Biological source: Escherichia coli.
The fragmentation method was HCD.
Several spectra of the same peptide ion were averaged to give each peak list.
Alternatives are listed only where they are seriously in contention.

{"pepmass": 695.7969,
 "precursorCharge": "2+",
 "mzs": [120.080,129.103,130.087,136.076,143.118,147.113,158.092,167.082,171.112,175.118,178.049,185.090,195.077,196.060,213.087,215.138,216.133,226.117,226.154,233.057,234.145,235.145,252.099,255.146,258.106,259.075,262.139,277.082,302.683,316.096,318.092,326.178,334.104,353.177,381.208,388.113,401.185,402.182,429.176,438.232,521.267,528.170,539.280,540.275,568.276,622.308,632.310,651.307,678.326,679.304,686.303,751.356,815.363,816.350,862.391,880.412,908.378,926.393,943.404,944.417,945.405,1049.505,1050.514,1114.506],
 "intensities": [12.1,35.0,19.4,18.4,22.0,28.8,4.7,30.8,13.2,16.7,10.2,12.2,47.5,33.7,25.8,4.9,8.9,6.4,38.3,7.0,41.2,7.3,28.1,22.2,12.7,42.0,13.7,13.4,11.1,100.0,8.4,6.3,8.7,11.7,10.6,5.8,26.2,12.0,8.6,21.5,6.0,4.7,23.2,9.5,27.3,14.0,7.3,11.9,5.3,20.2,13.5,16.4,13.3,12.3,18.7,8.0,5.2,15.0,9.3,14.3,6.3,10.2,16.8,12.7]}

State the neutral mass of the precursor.
From (m/z − 1.00728) × 2 we get 1389.579 Da.

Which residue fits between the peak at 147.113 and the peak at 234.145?
The peaks are 87.032 apart, matching serine (S) with residue mass 87.032.

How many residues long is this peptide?
It has 12 residues.

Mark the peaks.
147.113	y1 +K
234.145	y2 +S
381.208	y3 +F
438.232	y4 +G
539.280	y5 +T
686.303	y6 +M(ox)
815.363	y7 +E
944.417	y8 +E
1114.506	y10 +GL
277.082	b2 +EM(ox)
334.104	b3 +G
129.103	y1-H2O
130.087	y1-NH3
216.133	y2-H2O
521.267	y5-H2O
622.308	y6-CH4SO
751.356	y7-CH4SO
880.412	y8-CH4SO
926.393	y8-H2O
1050.514	y10-CH4SO
213.087	b2-CH4SO
259.075	b2-H2O
316.096	b3-H2O
429.176	b4-H2O
120.080	imm. F
235.145	y2 isotope
540.275	y5 isotope
945.405	y8 isotope

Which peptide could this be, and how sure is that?
#1 EM(ox)GLEEM(ox)TGFSK 99%

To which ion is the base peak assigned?
It is b3-H2O at m/z 316.096: the first 3 residues (EMG), charge 1+ after loss of water.

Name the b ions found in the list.
b2 and b3.